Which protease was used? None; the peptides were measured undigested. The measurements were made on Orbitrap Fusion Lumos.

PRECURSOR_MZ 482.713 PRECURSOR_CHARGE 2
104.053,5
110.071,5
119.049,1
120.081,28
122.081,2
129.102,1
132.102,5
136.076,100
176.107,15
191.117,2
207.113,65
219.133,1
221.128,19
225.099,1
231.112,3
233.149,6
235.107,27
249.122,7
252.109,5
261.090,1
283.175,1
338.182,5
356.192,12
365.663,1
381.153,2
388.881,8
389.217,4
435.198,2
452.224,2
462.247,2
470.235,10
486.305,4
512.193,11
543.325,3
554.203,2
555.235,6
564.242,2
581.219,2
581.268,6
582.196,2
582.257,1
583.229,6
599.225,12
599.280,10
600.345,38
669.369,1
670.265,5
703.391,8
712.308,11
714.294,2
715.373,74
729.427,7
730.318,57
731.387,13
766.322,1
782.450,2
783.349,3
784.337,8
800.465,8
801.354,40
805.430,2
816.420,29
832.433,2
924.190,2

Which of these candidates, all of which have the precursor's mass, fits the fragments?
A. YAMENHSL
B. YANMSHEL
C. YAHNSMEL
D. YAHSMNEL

A, peptide YAMENHSL.

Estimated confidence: 0.99
Marked peaks: 132.10 y1; 219.13 y2; 356.19 y3; 470.24 y4; 599.28 y5; 730.32 y6; 365.66 y6++; 801.35 y7; 235.11 b2; 338.18 y3-H2O; 452.22 y4-H2O; 581.27 y5-H2O; 712.31 y6-H2O; 783.35 y7-H2O; 207.11 a2; 225.10 int HS; 252.11 int NH; 261.09 int ME; 381.15 int ENH; 512.19 int MENH; 104.05 imm M; 110.07 imm H; 136.08 imm Y